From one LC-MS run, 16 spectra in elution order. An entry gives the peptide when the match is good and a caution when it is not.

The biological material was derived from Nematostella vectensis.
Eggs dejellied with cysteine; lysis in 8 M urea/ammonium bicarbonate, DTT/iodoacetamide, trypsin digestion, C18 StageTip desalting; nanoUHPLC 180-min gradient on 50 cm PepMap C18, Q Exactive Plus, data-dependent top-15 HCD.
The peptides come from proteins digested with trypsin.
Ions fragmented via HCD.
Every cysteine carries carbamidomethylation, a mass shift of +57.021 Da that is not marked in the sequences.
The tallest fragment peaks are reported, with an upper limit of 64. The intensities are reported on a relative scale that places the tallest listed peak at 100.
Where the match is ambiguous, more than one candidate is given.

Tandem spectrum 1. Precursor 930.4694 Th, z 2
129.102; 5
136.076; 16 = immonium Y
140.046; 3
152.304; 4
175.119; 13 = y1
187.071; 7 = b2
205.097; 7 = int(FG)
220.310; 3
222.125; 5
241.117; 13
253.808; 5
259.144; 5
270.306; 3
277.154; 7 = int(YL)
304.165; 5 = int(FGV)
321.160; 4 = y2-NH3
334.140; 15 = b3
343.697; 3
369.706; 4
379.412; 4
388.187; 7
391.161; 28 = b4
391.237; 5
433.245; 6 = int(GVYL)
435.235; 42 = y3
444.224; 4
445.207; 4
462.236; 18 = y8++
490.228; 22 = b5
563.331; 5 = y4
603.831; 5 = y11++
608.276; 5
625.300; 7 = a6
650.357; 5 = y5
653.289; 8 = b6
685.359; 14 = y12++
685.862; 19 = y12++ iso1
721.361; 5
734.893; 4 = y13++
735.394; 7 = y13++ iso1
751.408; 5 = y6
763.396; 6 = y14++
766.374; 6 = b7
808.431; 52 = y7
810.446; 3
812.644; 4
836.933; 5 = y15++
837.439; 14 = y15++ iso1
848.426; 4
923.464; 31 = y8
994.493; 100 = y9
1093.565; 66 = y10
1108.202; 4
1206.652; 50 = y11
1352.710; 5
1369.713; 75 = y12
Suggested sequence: GEFGVYLVADGTSKPYR at M+1 (99%)
Intensity explained: 86%

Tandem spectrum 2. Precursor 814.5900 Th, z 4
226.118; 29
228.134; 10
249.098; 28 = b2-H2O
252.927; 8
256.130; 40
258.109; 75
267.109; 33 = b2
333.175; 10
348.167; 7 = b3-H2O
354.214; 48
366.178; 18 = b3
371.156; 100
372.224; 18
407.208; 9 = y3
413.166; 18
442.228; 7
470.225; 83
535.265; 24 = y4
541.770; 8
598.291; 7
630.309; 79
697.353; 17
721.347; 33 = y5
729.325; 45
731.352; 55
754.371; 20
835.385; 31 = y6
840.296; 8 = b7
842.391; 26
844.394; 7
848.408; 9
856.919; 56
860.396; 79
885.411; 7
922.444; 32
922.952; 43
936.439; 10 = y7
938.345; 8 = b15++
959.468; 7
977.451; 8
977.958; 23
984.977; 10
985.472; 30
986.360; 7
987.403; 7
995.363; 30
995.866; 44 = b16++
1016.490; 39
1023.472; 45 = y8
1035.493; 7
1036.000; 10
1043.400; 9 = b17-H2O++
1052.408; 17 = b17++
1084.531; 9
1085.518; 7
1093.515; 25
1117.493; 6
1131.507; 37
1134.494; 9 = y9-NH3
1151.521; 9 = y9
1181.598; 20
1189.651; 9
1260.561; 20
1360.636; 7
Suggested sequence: EHVDEDDEQYSDHFEN(deam)IQSTNWQTMR at M+1 (65%); or EHVDEDDEQYSDHFENIQSTNWQTMR at M+2 (15%); or EHVDEDDEQ(deam)YSDHFENIQSTNWQTMR at M+1 (10%)
A deamidated peptide is hard to tell from a heavier isotope of the unmodified one.

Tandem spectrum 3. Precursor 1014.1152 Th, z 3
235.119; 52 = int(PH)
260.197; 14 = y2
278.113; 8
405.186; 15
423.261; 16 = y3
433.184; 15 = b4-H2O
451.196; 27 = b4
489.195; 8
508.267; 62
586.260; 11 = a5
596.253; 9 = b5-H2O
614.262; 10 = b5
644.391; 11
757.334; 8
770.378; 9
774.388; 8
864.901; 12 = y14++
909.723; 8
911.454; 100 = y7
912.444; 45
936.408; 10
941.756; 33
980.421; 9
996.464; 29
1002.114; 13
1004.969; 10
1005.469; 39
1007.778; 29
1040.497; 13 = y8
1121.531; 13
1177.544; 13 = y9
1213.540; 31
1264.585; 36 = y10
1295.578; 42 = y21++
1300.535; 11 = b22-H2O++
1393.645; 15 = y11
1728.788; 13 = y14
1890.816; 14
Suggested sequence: ESPHYGEYSVYSTFQ(deam)SHEPEFDYLK (70%); or ESPHYGEYSVYSTFQSHEPEFDYLK at M+1 (15%)
A deamidated peptide is hard to tell from a heavier isotope of the unmodified one.

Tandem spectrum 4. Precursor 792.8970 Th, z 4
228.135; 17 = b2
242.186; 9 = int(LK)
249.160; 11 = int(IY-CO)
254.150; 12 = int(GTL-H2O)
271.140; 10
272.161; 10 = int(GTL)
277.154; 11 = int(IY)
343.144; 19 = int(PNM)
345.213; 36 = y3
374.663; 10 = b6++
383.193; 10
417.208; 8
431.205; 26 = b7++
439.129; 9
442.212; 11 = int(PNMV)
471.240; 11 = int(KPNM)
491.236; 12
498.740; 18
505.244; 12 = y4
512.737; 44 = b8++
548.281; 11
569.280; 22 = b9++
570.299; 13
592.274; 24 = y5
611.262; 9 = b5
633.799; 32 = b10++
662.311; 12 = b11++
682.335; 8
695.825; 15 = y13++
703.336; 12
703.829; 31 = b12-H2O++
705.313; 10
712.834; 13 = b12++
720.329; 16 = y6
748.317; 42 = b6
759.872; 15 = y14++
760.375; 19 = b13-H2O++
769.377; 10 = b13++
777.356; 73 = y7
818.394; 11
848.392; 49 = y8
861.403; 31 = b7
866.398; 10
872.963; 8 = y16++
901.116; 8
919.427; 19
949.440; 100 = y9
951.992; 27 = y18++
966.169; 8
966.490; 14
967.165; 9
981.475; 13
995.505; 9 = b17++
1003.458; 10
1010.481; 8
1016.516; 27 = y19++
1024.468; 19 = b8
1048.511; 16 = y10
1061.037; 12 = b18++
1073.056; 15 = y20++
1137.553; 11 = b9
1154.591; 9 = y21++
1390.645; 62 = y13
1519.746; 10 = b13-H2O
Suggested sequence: (carb)-ALMDHHIYLEGTLLKPNMVTAGQSCPTK (80%)

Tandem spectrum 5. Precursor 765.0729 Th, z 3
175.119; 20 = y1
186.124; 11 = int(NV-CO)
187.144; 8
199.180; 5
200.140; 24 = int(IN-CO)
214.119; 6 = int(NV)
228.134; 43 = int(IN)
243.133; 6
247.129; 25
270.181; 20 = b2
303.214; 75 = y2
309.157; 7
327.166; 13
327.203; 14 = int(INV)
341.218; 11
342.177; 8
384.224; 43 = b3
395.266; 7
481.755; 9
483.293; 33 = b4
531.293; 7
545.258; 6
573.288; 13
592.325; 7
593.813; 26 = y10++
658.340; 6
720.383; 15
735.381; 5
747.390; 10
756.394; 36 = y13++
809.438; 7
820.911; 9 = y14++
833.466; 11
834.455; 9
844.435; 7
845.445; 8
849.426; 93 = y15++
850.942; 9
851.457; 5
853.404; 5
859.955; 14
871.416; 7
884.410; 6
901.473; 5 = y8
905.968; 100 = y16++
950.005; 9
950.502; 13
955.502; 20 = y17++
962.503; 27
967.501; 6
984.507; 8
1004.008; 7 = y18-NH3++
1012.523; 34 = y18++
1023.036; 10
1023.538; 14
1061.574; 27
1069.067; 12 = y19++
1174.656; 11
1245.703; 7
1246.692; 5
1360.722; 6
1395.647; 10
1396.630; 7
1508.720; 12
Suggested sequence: (carb)-IINVIGEPIDERGPVETDKR (85%)
Intensity explained: 60%

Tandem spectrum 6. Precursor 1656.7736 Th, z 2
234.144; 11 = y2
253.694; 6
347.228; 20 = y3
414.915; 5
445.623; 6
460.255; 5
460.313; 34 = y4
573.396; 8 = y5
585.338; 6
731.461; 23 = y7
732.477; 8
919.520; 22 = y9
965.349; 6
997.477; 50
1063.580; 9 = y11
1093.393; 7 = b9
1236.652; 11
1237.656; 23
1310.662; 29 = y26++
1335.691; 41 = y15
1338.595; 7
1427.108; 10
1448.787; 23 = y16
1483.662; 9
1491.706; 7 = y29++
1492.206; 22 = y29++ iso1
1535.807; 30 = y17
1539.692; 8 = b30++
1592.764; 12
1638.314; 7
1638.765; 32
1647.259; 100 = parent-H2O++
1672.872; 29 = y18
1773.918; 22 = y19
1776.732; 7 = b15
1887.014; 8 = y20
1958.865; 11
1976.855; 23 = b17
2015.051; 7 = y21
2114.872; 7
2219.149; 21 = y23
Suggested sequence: EAESCDCIQGFQLTHSLGGGTGSGMGTLLISK at M+1 (50%); or EAESCDCLQGFQLTHSLGGGTGSGMGTLLISK at M+1 (50%)
These differ only by I and L, which have the same mass.

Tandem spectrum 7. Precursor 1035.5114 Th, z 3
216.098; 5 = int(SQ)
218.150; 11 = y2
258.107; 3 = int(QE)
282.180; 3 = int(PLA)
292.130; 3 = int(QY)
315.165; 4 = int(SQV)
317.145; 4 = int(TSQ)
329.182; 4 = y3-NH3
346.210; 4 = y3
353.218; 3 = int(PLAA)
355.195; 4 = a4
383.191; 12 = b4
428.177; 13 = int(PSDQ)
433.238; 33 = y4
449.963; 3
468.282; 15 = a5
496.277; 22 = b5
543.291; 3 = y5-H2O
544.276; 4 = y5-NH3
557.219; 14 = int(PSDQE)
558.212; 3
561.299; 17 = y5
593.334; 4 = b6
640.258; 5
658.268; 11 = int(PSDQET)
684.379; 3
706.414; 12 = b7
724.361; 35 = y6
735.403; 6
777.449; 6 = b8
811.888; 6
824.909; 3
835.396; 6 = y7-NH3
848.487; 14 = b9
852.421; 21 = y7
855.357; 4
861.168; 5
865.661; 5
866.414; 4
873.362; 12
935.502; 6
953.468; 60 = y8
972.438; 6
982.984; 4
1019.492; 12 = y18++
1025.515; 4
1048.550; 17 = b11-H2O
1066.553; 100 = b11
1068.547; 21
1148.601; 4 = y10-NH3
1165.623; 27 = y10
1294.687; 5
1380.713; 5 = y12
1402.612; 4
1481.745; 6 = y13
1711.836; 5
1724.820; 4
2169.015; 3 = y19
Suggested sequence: LPDGLPLAASMPSDQETSQVLTQYQSQAK at M+1 (99%)
Intensity explained: 82%

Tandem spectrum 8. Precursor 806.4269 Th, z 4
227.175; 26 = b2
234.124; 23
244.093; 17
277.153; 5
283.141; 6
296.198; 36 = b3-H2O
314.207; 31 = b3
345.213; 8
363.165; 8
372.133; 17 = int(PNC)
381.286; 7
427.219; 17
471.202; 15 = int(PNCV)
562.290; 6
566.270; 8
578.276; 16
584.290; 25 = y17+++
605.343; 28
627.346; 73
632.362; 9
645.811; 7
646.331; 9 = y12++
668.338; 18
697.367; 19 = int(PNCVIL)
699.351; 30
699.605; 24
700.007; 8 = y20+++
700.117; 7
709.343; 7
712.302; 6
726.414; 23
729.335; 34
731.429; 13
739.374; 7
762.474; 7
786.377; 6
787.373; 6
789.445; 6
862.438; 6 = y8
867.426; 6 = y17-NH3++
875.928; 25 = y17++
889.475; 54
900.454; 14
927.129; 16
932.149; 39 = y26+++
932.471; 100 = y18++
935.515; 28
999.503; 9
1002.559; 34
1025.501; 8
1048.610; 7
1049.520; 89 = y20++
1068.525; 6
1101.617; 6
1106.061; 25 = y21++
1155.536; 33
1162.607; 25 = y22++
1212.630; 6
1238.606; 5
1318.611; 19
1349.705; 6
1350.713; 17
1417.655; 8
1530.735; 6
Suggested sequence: LLSLPNCVILPHIGSAEDATRTEMATLAAR at M+2 (85%)
Intensity explained: 41%

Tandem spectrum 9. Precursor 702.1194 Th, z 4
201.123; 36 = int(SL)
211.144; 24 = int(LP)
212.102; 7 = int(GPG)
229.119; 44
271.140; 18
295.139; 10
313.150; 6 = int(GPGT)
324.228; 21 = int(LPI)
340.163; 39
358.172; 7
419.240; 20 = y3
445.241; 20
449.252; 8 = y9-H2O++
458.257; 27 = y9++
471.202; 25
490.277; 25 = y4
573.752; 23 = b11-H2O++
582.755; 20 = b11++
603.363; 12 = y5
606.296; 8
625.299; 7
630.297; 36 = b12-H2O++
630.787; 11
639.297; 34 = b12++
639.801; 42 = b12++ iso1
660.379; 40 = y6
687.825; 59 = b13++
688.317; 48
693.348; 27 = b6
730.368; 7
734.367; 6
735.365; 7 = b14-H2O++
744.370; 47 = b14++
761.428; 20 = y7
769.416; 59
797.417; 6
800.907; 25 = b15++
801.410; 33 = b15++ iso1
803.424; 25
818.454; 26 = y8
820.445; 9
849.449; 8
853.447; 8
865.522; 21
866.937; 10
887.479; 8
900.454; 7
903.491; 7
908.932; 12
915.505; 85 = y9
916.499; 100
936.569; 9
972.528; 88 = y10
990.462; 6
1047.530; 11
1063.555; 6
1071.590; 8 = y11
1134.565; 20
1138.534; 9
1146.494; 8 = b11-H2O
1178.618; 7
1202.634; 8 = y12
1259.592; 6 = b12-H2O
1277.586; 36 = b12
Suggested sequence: AHSFHLPDDGSLPIIMVGPGTGIAPFR at M+3 (99%)
Intensity explained: 59%

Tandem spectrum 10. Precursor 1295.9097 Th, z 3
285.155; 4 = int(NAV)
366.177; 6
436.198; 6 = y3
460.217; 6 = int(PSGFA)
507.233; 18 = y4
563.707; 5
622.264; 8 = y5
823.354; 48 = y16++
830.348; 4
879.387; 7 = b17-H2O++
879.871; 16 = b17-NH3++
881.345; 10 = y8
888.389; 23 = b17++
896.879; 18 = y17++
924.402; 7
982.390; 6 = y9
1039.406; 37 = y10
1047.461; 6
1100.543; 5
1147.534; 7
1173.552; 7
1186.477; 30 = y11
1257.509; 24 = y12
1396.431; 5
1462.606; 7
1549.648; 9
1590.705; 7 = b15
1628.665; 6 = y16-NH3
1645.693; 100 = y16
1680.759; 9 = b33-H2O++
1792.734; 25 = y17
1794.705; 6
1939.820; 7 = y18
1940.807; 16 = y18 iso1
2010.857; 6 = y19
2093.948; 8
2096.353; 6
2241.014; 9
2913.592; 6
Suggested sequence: GGTCVQTFTGHESDINAVAFFPSGFAFGTGSDDATCR at M+1 (90%)
Intensity explained: 81%

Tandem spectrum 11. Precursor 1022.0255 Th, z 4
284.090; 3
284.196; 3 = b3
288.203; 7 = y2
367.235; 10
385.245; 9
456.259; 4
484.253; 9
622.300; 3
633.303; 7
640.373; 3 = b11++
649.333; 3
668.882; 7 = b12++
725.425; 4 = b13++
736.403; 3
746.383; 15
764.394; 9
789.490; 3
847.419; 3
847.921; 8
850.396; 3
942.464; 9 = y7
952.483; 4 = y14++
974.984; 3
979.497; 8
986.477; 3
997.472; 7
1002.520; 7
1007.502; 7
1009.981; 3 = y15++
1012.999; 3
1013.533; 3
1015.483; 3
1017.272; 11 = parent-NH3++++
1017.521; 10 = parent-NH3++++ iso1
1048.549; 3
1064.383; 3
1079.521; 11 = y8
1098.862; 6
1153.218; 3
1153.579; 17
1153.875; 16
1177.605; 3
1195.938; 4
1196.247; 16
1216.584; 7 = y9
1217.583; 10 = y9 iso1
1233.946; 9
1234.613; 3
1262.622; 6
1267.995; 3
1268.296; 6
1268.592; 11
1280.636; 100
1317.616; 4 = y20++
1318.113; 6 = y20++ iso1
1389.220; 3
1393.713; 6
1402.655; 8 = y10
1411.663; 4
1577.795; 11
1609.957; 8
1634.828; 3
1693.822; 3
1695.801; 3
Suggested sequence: GILSLRYPIEHGIVTNWDDMEKIWHHTFYNELR at M+2 (80%); or GILSLRYPIEHGIVTN(deam)WDDMEKIWHHTFYNELR at M+1 (10%)
A deamidated peptide is hard to tell from a heavier isotope of the unmodified one.

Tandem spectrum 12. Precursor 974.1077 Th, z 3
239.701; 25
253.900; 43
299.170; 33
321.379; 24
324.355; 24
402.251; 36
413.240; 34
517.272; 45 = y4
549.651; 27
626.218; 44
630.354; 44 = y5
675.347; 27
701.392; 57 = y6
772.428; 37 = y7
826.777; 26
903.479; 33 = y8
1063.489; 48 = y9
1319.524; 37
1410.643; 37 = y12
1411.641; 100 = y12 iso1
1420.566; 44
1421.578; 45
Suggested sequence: NGDFDGVFLSNGP(ox)GDPSYCMAAIDNIR at M+2 (90%)
Intensity explained: 46%

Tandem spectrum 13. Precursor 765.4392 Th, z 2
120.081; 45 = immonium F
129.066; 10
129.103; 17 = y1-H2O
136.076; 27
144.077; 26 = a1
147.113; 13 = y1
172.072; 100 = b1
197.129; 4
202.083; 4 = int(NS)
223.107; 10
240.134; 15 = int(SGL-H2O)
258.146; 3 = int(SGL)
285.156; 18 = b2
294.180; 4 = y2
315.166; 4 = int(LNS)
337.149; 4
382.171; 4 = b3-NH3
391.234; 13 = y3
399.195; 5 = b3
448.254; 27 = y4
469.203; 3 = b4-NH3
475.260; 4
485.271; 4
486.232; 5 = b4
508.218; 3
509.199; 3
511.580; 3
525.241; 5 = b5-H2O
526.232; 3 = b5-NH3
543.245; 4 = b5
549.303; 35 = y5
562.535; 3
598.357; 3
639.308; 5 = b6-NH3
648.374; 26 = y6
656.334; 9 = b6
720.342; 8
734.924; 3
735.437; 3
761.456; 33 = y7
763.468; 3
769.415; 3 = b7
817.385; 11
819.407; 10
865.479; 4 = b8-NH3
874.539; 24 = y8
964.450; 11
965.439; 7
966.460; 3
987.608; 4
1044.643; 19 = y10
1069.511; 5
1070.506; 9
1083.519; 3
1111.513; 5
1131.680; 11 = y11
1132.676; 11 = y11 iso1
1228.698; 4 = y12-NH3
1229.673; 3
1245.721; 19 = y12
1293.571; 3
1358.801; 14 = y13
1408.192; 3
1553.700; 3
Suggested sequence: (carb)-QLNSGLLLVTGPFK (90%)
Intensity explained: 75%

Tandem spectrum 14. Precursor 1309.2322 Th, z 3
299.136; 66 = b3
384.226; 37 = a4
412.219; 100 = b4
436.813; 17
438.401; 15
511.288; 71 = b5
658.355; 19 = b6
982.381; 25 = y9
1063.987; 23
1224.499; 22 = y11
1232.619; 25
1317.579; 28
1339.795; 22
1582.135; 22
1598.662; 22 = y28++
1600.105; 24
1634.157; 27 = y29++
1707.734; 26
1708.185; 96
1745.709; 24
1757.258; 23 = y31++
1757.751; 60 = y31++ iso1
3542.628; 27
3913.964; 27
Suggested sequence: SPNIVFADSDMDYAVEMAHEALFFNQGQCCSAGSR at M+1 (60%)

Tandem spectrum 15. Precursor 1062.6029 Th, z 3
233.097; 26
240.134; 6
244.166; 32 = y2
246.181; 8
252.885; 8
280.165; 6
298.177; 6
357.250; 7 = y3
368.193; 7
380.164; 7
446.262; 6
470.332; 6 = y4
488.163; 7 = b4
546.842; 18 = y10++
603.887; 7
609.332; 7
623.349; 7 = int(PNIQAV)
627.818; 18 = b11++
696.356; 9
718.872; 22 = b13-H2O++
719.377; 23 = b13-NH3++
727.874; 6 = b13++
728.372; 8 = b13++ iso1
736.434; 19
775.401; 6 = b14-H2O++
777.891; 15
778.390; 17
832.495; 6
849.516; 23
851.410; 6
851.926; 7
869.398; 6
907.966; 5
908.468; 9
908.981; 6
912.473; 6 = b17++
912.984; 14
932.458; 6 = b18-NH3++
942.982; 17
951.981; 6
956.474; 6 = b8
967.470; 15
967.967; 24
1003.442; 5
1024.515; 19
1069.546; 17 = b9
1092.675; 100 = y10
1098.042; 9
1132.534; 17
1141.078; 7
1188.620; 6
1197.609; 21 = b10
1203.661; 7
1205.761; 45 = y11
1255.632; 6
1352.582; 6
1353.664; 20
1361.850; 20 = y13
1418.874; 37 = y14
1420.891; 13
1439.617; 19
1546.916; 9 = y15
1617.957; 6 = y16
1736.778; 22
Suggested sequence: NDEELNKLLQGVTIAQGGVLPNIQAVLLPK at M+1 (99%)
Intensity explained: 49%

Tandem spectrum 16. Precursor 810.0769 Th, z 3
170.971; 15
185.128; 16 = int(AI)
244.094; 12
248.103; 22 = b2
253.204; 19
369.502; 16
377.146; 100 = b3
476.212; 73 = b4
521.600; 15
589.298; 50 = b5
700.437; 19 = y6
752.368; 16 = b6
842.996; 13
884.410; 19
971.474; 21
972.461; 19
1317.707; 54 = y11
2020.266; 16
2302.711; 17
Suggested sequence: (carb)-GFEVLYMVEPIDEYAIQQLK (40%)